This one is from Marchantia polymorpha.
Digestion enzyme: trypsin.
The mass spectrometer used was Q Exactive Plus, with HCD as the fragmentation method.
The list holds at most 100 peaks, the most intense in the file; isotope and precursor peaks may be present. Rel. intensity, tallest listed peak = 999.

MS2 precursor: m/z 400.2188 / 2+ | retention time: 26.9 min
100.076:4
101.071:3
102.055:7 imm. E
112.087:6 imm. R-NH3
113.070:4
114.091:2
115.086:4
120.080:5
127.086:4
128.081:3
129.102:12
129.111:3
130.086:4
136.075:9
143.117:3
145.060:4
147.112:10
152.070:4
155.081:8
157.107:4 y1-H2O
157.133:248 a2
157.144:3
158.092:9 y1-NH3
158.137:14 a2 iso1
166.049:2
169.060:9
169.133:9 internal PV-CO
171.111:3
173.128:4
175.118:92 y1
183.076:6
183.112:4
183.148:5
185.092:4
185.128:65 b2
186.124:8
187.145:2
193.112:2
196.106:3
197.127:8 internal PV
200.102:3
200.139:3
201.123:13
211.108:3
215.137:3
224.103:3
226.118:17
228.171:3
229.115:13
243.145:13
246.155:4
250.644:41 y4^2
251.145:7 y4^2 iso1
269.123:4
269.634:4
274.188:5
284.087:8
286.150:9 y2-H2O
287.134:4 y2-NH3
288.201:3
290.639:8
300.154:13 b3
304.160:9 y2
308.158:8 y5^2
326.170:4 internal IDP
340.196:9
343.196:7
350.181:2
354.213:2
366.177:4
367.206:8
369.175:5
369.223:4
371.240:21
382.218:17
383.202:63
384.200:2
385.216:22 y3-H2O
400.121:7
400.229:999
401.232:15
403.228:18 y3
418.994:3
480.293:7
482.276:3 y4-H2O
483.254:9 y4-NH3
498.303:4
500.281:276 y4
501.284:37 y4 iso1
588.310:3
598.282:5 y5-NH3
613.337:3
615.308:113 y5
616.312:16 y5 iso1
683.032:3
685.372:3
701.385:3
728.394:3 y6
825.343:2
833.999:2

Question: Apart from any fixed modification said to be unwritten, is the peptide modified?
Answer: No.

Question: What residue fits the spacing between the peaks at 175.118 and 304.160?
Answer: Between the peaks lies a gap of 129.042, matching glutamate (E), for which the residue mass is 129.043.

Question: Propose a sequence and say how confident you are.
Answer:
1) AIDPVER (prob. 99%)

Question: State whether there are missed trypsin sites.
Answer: None.